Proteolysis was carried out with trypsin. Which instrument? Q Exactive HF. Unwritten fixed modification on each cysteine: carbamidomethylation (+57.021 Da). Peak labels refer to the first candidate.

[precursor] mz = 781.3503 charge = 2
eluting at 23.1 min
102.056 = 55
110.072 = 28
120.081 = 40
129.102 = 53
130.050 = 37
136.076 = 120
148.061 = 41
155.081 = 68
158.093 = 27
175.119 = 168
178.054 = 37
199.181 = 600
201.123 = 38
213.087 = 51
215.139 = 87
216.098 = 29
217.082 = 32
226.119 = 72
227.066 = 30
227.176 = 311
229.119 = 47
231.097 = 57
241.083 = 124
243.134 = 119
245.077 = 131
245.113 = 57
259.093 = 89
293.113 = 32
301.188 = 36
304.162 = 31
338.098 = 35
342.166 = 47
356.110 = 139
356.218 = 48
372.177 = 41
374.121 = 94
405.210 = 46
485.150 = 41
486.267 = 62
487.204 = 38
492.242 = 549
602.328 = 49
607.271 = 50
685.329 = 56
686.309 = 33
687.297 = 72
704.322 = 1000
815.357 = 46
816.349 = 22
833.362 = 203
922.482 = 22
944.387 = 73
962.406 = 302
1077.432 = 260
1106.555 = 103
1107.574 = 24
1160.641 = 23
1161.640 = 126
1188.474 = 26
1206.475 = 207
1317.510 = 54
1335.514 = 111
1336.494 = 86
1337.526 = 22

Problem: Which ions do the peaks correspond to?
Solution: 175.119: y1, 304.162: y2, 405.210: y3, 492.242: y4, 607.271: y5, 704.322: y6, 833.362: y7, 962.406: y8, 1077.432: y9, 1206.475: y10, 1335.514: y11, 227.176: b2, 356.218: b3, 158.093: y1-NH3, 686.309: y6-H2O, 687.297: y6-NH3, 815.357: y7-H2O, 944.387: y8-H2O, 1188.474: y10-H2O, 1317.510: y11-H2O, 199.181: a2, 213.087: internal PD, 215.139: internal LE-CO, 217.082: internal ED-CO, 227.066: internal ED-H2O, 231.097: internal TE, 241.083: internal EE-H2O, 243.134: internal LE, 245.077: internal ED, 259.093: internal EE, 356.110: internal EED-H2O, 372.177: internal LEE, 374.121: internal EED, 487.204: internal LEED, 102.056: immonium E

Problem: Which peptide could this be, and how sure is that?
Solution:
- ILEEDEEPDSTER | high, 99%

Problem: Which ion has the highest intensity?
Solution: Ion: y6. m/z: 704.322. Corresponds to the last 6 residues (PDSTER), charge 1+.